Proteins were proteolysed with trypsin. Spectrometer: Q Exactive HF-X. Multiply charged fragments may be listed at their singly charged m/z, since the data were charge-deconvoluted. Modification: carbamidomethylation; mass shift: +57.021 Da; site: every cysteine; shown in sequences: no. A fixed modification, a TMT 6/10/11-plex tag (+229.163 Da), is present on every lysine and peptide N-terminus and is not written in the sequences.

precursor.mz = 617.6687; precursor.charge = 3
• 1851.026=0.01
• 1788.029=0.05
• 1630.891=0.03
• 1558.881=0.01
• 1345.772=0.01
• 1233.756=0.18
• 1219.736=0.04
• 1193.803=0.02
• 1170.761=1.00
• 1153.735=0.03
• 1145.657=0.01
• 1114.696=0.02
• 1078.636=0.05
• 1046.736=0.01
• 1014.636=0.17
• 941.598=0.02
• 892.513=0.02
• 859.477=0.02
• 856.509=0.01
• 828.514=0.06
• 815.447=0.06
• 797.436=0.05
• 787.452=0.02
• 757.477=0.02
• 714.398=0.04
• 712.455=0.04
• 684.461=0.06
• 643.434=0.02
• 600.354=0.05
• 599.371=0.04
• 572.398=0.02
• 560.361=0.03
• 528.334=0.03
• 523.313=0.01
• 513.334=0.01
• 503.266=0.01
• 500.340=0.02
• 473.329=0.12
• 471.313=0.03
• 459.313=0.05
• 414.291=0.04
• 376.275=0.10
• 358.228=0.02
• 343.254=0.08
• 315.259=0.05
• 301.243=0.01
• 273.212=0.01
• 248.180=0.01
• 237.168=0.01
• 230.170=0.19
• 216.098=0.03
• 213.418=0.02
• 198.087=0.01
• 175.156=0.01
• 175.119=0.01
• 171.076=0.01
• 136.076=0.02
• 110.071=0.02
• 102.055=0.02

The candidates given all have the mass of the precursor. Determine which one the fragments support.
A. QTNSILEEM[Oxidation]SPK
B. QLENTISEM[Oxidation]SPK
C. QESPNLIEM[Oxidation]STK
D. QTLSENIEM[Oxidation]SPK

B fits best.

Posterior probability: 0.99
Labelled peaks:
376.275  y1
473.329  y2
237.168  y2++
560.361  y3
358.228  b1
471.313  b2
600.354  b3
714.398  b4
815.447  b5
859.477  y6-CH4SO
797.436  b5-H2O
787.452  a5
102.055  imm. E
230.170  cleaved tag